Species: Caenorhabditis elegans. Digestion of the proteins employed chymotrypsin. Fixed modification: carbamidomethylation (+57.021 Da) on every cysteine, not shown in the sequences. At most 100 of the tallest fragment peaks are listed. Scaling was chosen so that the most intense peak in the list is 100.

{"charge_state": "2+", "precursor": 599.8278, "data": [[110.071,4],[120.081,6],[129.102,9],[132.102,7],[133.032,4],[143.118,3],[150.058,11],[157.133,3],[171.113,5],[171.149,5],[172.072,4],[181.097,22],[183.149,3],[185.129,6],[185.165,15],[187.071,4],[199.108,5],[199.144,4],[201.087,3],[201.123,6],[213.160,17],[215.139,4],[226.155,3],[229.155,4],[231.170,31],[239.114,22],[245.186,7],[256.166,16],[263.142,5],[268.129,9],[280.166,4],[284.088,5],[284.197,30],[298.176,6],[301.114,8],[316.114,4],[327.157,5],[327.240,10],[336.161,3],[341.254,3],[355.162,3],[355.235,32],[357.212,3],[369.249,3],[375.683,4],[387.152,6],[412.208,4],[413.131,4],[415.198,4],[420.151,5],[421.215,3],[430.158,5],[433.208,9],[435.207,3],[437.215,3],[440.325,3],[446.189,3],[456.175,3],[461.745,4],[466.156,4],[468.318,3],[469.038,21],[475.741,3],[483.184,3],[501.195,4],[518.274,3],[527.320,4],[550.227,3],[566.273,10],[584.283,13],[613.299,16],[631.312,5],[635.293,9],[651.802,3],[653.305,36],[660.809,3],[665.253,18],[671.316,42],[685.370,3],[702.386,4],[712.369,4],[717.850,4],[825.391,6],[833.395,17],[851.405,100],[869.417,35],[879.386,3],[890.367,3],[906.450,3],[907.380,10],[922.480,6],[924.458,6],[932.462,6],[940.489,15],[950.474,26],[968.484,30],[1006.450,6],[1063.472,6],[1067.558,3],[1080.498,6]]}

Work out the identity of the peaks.
132.10: y1 +L; 231.17: y2 +V; 239.11: b2 +HT; 437.22: b4 +PT; 584.28: b5 +F; 671.32: b6 +S; 869.42: b8 +PT; 435.21: b8²⁺; 968.48: b9 +V; 1067.56: b10 +V; 213.16: y2-H2O; 566.27: b5-H2O; 653.31: b6-H2O; 327.16: b6-H2O²⁺; 375.68: b7-H2O²⁺; 851.41: b8-H2O; 950.47: b9-H2O; 475.74: b9-H2O²⁺; 940.49: a9; 171.11: int(TP-CO); 171.15: int(VV-CO); 181.10: int(TP-H2O); 199.11: int(TP); 199.14: int(VV); 201.12: int(TV); 280.17: int(PTV-H2O); 298.18: int(PTV); 433.21: int(PTFS); 631.31: int(PTFSPT); 110.07: Imm-H; 120.08: Imm-F

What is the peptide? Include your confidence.
HTPTFSPTVVL
Certainty: 99%

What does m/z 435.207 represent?
You are looking at b8²⁺ at m/z 435.207, which corresponds to the first 8 residues (HTPTFSPT), charge 2+.

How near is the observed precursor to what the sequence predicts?
The calculated value is m/z 599.8270, and the resulting error is +1.4 ppm.

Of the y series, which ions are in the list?
y1 and y2.